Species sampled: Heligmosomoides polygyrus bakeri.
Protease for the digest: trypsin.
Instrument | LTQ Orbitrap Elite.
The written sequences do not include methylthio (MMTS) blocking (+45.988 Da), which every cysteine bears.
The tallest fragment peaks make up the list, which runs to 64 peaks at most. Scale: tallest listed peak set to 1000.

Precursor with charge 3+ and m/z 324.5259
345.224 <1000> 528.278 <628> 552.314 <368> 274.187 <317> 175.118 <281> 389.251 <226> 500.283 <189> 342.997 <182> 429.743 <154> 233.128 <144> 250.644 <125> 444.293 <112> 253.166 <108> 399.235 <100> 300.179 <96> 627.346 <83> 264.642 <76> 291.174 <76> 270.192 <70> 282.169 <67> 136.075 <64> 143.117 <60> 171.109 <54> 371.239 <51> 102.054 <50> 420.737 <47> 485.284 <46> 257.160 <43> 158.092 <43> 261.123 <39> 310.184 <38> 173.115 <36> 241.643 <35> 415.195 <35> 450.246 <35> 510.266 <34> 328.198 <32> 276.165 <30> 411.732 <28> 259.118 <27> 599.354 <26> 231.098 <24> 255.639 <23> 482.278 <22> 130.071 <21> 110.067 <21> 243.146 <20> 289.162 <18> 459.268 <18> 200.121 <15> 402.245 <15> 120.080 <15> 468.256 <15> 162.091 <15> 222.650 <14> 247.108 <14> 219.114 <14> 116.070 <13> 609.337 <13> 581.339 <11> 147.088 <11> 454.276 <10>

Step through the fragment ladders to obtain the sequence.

Since the precursor at m/z 324.5259 has charge 3+, its neutral mass is 970.556 Da.

y series read C-terminus first; origin at water plus a proton (19.018):
y1 175.118: +156.100 = R
y2 274.187: +99.069 = V
y3 345.224: +71.037 = A
y4 444.293: +99.069 = V
Spacing between the final y ion and MH+: 527.27 = an unresolved gap

b series, N-terminal end first, starting from the mass of a proton (1.007):
b2 270.192: +269.185 = a gap that fits L/I + R (order open)
b3 399.235: +129.043 = E
b4 528.278: +129.043 = E
b5 627.346: +99.068 = V
Spacing between the final b ion and MH+ minus water: 326.21 = an unresolved gap

The steps fix {269.185}EEVAVR, where a mass stands for residues that they leave open.

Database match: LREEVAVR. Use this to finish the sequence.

LR weighs 269.185, for the gap of 269.185.
The whole peptide comes to 970.556 Da, against 970.556 measured.

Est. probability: 99%
Assigned peaks: immonium E = 102.054; y1-NH3 = 158.092; y3++ = 173.115; y1 = 175.118; b3++ = 200.121; y4++ = 222.650; b2-NH3 = 253.166; b4-H2O++ = 255.639; y2-NH3 = 257.160; b4++ = 264.642; b2 = 270.192; y2 = 274.187; y3-NH3 = 328.198; y3 = 345.224; a3 = 371.239; b3 = 399.235; internal REE = 415.195; y7-H2O++ = 420.737; y7++ = 429.743; y4 = 444.293; a4 = 500.283; b4-H2O = 510.266; b4 = 528.278; a5 = 599.354; b5-H2O = 609.337; b5 = 627.346